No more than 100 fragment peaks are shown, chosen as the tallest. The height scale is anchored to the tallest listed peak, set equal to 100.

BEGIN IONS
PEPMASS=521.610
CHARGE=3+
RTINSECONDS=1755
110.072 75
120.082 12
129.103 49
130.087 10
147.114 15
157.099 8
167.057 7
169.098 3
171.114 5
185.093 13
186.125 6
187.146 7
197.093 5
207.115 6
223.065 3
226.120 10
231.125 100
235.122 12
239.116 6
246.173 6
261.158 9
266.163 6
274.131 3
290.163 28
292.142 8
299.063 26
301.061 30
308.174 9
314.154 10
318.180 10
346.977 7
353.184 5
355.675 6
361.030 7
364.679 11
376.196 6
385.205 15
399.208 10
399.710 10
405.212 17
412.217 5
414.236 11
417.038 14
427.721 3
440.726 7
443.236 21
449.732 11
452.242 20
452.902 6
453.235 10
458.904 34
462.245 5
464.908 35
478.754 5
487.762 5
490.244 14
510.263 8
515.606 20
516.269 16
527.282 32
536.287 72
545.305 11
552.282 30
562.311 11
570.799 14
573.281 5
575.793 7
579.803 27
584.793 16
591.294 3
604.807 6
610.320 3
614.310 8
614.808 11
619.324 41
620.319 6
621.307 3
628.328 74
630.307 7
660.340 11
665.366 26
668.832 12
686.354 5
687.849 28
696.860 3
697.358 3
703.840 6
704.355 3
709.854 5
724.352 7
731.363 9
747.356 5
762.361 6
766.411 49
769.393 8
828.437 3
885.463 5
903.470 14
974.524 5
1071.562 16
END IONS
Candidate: [+42.0106]-KHPSPAHTLFSGNK 99%
Modifications: acetylation on the N-terminus; Molecular formula: C70H107N21O20; Calculated mass: 1561.8001 Da; Intensity explained: 62%; Cleavages seen: 12 of 13; Organism: Homo sapiens; Neutral mass: 1561.808 Da; Residues whose order the peaks leave open: P3-S4
Assigned peaks:
| m/z | ion |
|---|---|
| 147.114 | y1 |
| 261.158 | y2 |
| 318.180 | y3 |
| 405.212 | y4 |
| 552.282 | y5 |
| 665.366 | y6 |
| 766.411 | y7 |
| 903.470 | y8 |
| 452.242 | y8++ |
| 974.524 | y9 |
| 487.762 | y9++ |
| 1071.562 | y10 |
| 536.287 | y10++ |
| 628.328 | y12++ |
| 696.860 | y13++ |
| 464.908 | y13+++ |
| 171.114 | b1 |
| 308.174 | b2 |
| 660.340 | b6 |
| 399.208 | b7++ |
| 449.732 | b8++ |
| 579.803 | b10++ |
| 129.103 | y1-H2O |
| 130.087 | y1-NH3 |
| 885.463 | y8-H2O |
| 443.236 | y8-H2O++ |
| 478.754 | y9-H2O++ |
| 527.282 | y10-H2O++ |
| 619.324 | y12-H2O++ |
| 687.849 | y13-H2O++ |
| 290.163 | b2-H2O |
| 440.726 | b8-H2O++ |
| 570.799 | b10-H2O++ |
| 614.808 | b11-NH3++ |
| 515.606 | precursor-H2O+++ |
| 157.099 | internal-PS-CO |
| 169.098 | internal-PA |
| 185.093 | internal-PS |
| 235.122 | internal-HP |
| 239.116 | internal-HT |
| 353.184 | internal-PSPA |
| 490.244 | internal-PSPAH |
| 591.294 | internal-PSPAHT |
| 110.072 | H immonium |
| 120.082 | F immonium |
| 399.710 | b7++ 13C |
| 697.358 | y13++ 13C |

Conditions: Source species: Homo sapiens. The proteins underwent trypsin digestion. The peptide ions were fragmented by HCD.